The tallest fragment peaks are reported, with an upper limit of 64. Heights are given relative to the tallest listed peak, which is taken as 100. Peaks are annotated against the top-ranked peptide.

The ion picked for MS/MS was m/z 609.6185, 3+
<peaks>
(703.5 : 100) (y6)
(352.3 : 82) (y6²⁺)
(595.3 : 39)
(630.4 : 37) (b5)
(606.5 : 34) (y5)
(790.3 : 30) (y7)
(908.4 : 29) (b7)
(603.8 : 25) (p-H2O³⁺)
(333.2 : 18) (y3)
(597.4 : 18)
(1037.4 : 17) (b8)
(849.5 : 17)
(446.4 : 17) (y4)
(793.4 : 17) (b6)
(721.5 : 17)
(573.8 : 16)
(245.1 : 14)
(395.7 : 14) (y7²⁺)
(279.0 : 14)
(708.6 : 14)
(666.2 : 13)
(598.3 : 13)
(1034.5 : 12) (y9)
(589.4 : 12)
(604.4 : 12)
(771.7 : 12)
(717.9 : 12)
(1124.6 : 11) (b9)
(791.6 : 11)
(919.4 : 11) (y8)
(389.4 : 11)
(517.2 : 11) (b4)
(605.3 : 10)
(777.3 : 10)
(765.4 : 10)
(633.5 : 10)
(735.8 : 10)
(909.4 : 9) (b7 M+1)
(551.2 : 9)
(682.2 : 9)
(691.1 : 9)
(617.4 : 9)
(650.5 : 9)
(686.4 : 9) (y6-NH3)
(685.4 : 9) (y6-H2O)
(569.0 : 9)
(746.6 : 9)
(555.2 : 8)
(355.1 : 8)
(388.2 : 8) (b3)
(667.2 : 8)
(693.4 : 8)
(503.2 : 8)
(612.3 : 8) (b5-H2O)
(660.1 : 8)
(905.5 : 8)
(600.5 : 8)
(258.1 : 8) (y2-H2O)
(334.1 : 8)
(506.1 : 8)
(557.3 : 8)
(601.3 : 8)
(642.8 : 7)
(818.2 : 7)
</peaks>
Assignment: KC(cam)VELYDESPC(cam)LGTR - secure
Modifications: carbamidomethylation on C2 and carbamidomethylation on C11
Chemical formula: C76H123N21O27S2
Calculated monoisotopic mass: 1825.8339 Da
Explained intensity: 52%
Backbone bonds with an ion: 10 of 14
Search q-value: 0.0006
Protein match: long-chain-fatty-acid--CoA ligase (acs-4, Q20121)
Organism: Caenorhabditis elegans
Precursor neutral mass: 1825.834 Da

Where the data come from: Origin (species): Caenorhabditis elegans. The study profiles the amyloid proteome of Caenorhabditis elegans, comparing wild-type (N2) worms with an mstr strain. Amyloids were enriched from young adult worms and analysed by bottom-up proteomics. The sample: strain: N2; genotype: wild type; material: whole worms; time: young adult; extract: amyloid enrichment (water-recovered, NaCl-precipitated insoluble fraction). Protease: trypsin. Instrument and fragmentation method: Orbitrap Fusion Lumos, HCD. The fragment scans are low resolution (about ±0.5 m/z).